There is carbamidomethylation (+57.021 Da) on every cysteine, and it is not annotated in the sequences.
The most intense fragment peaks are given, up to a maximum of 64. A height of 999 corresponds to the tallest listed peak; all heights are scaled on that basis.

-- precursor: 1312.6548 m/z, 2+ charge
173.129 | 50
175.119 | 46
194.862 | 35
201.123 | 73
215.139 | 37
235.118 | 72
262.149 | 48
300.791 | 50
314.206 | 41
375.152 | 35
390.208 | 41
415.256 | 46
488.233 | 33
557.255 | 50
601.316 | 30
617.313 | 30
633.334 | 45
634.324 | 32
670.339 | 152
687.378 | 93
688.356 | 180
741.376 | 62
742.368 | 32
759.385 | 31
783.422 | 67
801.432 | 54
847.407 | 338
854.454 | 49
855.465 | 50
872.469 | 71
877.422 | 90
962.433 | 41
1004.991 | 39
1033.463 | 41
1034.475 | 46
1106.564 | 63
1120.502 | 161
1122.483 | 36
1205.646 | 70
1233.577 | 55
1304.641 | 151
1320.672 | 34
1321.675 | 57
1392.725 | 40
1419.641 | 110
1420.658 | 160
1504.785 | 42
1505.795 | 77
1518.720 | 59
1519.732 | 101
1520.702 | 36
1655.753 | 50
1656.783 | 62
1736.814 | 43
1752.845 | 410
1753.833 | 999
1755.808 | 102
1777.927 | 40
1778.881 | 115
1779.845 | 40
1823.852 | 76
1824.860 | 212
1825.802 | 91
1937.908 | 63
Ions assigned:
y1: 175.119
y2: 262.149
y3: 390.208
y6: 687.378
y7: 847.407
y8: 962.433
y9: 1033.463
y10: 1120.502
y11: 1233.577
y12: 1304.641
y13: 1419.641
y14: 1518.720
y15: 1655.753
y16: 1752.845
y17: 1823.852
b2: 201.123
b3: 314.206
b4: 415.256
b6: 617.313
b7: 688.356
b8: 801.432
b9: 872.469
b11: 1106.564
b12: 1205.646
b13: 1320.672
b15: 1504.785
b19: 1937.908
b7-H2O: 670.339
b8-H2O: 783.422
b9-H2O: 854.454
a2: 173.129
int(IT): 215.139
int(PH): 235.118
int(TSDA): 375.152
int(PHVDAI): 633.334
b9-H2O iso1: 855.465
y9 iso1: 1034.475
y14 iso1: 1519.732
Possible identities:
- SIITSDALAPHVDAISADCPSLQSR [0.99]
Formula: C110H182N32O40S
Calculated mass: 2623.2912 Da
Mass error: +1.5 ppm
Intensity explained: 55%
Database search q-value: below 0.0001
Observed mass: 2623.295 Da
Order not shown by the fragments: S1-I2, S5-D6, P20-L22

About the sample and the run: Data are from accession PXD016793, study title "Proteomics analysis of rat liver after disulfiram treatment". The sample was taken from Rattus norvegicus. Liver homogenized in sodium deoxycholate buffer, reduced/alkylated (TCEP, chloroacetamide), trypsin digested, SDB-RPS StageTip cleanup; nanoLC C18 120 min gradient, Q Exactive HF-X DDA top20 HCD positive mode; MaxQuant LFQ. Sample conditions: strain: Sprague-Dawley; material: liver; treatment: none (standard diet alone); dose: 0 mg/kg body weight; medium: standard diet; time: 12 weeks. The digesting enzyme was trypsin. Fragmented by HCD.